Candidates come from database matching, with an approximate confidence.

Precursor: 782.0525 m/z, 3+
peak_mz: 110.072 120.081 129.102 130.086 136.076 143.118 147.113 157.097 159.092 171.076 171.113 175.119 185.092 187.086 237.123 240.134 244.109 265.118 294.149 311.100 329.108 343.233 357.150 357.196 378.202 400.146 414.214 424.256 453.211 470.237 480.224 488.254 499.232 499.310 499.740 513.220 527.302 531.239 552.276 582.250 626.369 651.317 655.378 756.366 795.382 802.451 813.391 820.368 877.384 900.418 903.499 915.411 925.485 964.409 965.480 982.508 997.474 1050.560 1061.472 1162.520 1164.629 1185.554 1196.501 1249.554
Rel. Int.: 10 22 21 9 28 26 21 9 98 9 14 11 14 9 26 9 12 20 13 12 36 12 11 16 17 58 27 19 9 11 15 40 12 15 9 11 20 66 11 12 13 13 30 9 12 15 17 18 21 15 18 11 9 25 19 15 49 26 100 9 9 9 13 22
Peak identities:
* 147.113 = y1+ +K
* 294.149 = y2+ +M[Oxidation]
* 480.224 = y3+ +W
* 820.368 = y6+ +PNE
* 877.384 = y7+ +G
* 964.409 = y8+ +S
* 1061.472 = y9+ +P
* 531.239 = y9++
* 1162.520 = y10+ +T
* 1249.554 = y11+ +S
* 171.113 = b2+ +GL
* 357.196 = b3+ +W
* 414.214 = b4+ +G
* 527.302 = b5+ +L
* 626.369 = b6+ +V
* 925.485 = b9+ +NNA
* 982.508 = b10+ +G
* 129.102 = y1-H2O+
* 130.086 = y1-NH3+
* 756.366 = y6-CH4SO+
* 813.391 = y7-CH4SO+
* 997.474 = y9-CH4SO+
* 1185.554 = y11-CH4SO+
* 900.418 = y17-H2O++
* 965.480 = b10-NH3+
* 1164.629 = b12-H2O+
* 143.118 = a2+
* 157.097 = internal PS-CO
* 185.092 = internal PS
* 244.109 = internal WG
* 357.150 = internal NNAG
* 453.211 = internal PSGPN
* 582.250 = internal PSGPNE
* 159.092 = imm W
First choice: GLWGLVNNAGISTPSGPNEWM[Oxidation]K (prob. 99%)
PTMs: oxidation on M21 | Calculated monoisotopic mass: 2343.1318 Da | Mass error: +1.7 ppm | Explained intensity: 59% | Bond coverage: 16 of 21 | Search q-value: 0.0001 | Order not fixed by the main ion series: G1-L2, N7-A9, P17-E19

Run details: The sample derives from Mus musculus. Experimental condition: genotype: wild type; material: kidney; extract: integral membrane fraction (carbonate-extracted); time: adult. The proteins were cleaved with trypsin.